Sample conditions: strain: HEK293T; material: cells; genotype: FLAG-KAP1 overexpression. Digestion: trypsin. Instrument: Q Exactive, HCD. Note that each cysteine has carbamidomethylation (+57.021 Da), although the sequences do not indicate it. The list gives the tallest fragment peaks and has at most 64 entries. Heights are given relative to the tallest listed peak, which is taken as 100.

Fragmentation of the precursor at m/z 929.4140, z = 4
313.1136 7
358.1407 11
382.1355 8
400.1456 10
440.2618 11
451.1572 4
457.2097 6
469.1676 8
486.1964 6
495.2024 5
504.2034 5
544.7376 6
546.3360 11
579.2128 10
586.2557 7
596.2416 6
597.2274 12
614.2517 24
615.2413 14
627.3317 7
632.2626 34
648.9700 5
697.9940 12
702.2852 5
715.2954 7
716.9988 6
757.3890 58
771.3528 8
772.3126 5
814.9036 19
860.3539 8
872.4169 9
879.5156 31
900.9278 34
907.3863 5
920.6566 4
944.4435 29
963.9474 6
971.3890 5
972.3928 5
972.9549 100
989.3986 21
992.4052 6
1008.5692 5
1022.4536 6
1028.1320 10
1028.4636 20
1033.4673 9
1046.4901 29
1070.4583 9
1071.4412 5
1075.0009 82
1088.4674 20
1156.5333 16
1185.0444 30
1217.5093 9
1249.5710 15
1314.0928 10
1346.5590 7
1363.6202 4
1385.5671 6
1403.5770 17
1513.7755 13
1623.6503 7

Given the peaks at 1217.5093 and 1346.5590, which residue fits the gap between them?
Gap: 129.0497 | Match: glutamate (E) | Residue mass: 129.0426

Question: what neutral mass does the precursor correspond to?
It comes to 3713.627 Da, via (m/z − 1.00728) × 4.

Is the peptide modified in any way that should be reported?
Yes. Reportable: deamidation on Q12.

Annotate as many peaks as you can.
313.1136 b4-NH3, 358.1407 int PME, 400.1456 b5-NH3, 440.2618 y8 2+, 457.2097 int PMEV, 486.1964 b6-H2O, 504.2034 b6, 546.3360 y5, 586.2557 int PMEVQ[+0.9840], 614.2517 b7-H2O, 615.2413 b7-NH3, 627.3317 y12 2+, 632.2626 b7, 648.9700 y19 3+, 697.9940 y20 3+, 715.2954 int PMEVQ[+0.9840]E, 716.9988 y21 3+, 757.3890 y14 2+, 771.3528 y22 3+, 814.9036 y15 2+, 860.3539 b9, 872.4169 y16 2+, 879.5156 y8, 900.9278 y17 2+, 944.4435 y18 2+, 963.9474 y19-H2O 2+, 971.3890 b10-H2O, 972.3928 b10-H2O 13C, 972.9549 y19 2+, 989.3986 b10, 1028.4636 y29 3+, 1046.4901 y20 2+, 1070.4583 b11-H2O, 1071.4412 b11-NH3, 1075.0009 y21 2+, 1088.4674 b11, 1156.5333 y22 2+, 1185.0444 y23 2+, 1217.5093 b12, 1249.5710 y24 2+, 1314.0928 y25 2+, 1346.5590 b13, 1363.6202 y26 2+, 1385.5671 b14-H2O, 1403.5770 b14, 1513.7755 y14, 1623.6503 b16

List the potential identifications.
QGSGSSQPMEVQ[+0.9840]EGYGFGSGDDPYSSAEPHVSGVKR, highly likely, 85% or QGSGSSQPMEVQEGYGFGSGDDPYSSAEPHVSGVKR isolated at M+1, less likely, 15%

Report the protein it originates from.
Transcription intermediary factor 1-beta (TRIM28, Q13263), residues 435 to 470.

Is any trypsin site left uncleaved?
n = 1; after K35.

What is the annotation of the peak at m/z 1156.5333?
m/z 1156.5333 is due to y22 2+, that is, the last 22 residues (YGFGSGDDPYSSAEPHVSGVKR), charge 2+.